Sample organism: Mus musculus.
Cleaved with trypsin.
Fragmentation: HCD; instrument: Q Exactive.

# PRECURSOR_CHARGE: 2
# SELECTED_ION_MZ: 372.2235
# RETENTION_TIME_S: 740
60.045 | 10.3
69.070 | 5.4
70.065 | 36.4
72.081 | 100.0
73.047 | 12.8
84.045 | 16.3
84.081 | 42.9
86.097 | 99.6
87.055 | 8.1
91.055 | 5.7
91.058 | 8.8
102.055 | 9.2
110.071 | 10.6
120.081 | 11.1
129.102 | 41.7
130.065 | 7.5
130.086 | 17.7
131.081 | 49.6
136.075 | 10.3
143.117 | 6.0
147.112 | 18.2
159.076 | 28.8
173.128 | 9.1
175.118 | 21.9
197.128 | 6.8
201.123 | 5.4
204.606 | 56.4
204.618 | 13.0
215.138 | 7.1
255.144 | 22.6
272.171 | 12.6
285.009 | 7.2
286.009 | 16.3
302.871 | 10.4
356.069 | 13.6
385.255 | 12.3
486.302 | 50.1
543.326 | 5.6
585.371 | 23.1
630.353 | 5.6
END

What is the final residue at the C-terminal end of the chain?
That is arginine (R).

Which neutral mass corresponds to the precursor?
742.432 Da, found by subtracting 1.00728 from the m/z and multiplying the difference by 2.

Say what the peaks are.
175.118  y1 +R
272.171  y2 +P
385.255  y3 +L
486.302  y4 +T
585.371  y5 +V
159.076  b2 +SA
255.144  y2-NH3
60.045  a1
131.081  a2
173.128  internal-VT-CO
197.128  internal-TL-H2O
201.123  internal-VT
215.138  internal-TL
70.065  immonium P
72.081  immonium V
86.097  immonium L/I

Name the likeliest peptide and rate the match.
SAVTLPR
Estimated probability: 0.95
Competing matches: none close